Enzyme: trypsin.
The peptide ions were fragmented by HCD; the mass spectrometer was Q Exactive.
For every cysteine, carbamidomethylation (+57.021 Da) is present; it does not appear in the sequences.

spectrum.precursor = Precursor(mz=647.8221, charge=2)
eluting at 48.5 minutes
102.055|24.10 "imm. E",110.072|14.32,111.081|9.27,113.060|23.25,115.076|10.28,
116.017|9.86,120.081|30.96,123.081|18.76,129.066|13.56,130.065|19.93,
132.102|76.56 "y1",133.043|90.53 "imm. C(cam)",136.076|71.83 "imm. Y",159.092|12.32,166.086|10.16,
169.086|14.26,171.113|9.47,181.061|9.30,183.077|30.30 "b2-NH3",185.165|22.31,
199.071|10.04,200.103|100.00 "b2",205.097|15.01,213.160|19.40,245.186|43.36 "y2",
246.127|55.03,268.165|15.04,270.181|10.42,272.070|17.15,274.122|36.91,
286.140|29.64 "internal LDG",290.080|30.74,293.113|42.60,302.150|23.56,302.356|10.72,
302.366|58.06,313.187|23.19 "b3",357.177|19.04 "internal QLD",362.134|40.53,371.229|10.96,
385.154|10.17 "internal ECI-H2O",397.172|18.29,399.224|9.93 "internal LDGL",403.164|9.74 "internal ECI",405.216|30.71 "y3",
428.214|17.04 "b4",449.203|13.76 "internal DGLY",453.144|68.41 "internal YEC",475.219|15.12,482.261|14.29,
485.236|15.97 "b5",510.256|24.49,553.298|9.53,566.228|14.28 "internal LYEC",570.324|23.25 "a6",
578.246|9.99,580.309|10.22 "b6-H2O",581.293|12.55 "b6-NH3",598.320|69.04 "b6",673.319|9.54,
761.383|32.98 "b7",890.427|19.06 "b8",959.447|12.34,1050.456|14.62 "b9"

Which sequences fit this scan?
AQLDGLYECIL
Probability correct: 0.99

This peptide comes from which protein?
Succinate dehydrogenase iron-sulfur subunit (JBJ86_08280, A0AAN5PJA6), residues 143 to 153; the same sequence is also encoded elsewhere (other genes: 2).

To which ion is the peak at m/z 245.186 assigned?
The identity of the m/z 245.186 peak is y2: the last 2 residues (IL), charge 1+.

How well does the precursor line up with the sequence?
The m/z should be 647.8210 in theory, so the error is +1.7 ppm.